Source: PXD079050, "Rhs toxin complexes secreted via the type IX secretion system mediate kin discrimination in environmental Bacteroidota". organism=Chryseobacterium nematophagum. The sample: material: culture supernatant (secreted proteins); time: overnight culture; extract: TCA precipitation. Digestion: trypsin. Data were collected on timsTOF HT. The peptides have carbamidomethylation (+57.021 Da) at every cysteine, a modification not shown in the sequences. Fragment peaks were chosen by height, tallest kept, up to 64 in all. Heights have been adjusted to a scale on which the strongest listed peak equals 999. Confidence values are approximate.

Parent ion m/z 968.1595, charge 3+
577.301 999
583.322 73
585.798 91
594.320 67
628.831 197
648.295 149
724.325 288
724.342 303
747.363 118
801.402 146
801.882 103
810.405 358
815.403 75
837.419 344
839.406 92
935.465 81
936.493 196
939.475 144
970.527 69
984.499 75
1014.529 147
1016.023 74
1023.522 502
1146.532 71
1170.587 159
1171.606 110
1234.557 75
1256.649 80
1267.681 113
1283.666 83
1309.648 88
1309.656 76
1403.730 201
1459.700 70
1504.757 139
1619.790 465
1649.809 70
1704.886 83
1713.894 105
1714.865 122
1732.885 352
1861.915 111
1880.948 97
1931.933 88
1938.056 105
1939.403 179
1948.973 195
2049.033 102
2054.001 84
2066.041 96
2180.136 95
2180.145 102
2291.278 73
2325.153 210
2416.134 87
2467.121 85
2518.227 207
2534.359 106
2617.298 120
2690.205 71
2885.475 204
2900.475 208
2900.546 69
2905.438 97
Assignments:
577.30 y5
585.80 y10^2+
628.83 b12^2+
724.34 y6
801.40 b15-H2O^2+
801.88 b15-NH3^2+
810.41 b15^2+
815.40 y14-NH3^2+
837.42 y7
936.49 y8
1023.52 y9
1170.59 y10
1256.65 b12
1283.67 y11
1403.73 b13
1504.76 b14
1619.79 b15
1704.89 a16
1714.87 b16-H2O
1732.89 b16
1861.92 b17-H2O
1948.97 b18-H2O
2049.03 b19-NH3
2066.04 b19
2518.23 y22
2617.30 y23
Sequences that fit:
  TAIVTDKEGVQNFTDIFSVLM(ox)PGEFK, probability 99%
Modifications: oxidation on M21
Elemental formula: C131H204N30O42S
Precursor error: +3.3 ppm
Share of listed intensity explained: 59%
Backbone bonds with an ion: 12 of 25
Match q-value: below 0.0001
Protein match: STAS/SEC14 domain-containing protein (D1631_14490, A0A3M7THL3)
Location: 79-104
Species: Chryseobacterium nematophagum
Neutral mass: 2901.457 Da
Order not fixed by the main ion series: T1-I3, T5-N12, P22-K26